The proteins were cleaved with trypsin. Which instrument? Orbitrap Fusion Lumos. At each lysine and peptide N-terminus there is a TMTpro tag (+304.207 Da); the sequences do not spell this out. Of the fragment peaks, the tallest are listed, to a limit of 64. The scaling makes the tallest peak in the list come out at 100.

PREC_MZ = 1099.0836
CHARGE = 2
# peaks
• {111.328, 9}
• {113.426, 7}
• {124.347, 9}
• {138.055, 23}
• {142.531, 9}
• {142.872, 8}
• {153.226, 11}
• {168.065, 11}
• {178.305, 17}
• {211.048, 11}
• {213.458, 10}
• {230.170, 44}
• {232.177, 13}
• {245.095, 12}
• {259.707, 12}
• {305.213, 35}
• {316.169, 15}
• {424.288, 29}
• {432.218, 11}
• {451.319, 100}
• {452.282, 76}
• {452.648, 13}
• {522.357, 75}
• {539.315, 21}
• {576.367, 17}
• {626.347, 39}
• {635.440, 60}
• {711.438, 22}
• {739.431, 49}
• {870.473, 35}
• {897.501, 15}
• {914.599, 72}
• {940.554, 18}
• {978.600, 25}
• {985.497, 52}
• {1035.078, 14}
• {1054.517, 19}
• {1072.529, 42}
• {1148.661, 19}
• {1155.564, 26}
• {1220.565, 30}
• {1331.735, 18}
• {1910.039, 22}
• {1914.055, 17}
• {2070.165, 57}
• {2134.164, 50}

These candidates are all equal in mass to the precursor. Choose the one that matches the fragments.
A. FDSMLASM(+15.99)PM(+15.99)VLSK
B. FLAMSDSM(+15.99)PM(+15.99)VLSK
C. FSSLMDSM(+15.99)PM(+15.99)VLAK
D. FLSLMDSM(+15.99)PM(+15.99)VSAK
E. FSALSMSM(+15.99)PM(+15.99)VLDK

The peptide is FSSLMDSM(+15.99)PM(+15.99)VLAK (C). Matches among the b and y ions: 2 for A, 2 for B, 11 for C, 3 for D and 3 for E.

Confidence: 99%
Matched peaks: 245.10 -> int M(+15.99)P | 305.21 -> intact tag | 424.29 -> a_1 | 451.32 -> y_1 | 452.28 -> b_1 | 522.36 -> y_2 | 539.32 -> b_2 | 626.35 -> b_3 | 635.44 -> y_3 | 711.44 -> a_4 | 739.43 -> b_4 | 870.47 -> b_5 | 914.60 -> y_6-CH4SO | 978.60 -> y_6 | 985.50 -> b_6 | 1054.52 -> b_7-H2O | 1072.53 -> b_7 | 1148.66 -> y_8-CH4SO | 1155.56 -> b_8-CH4SO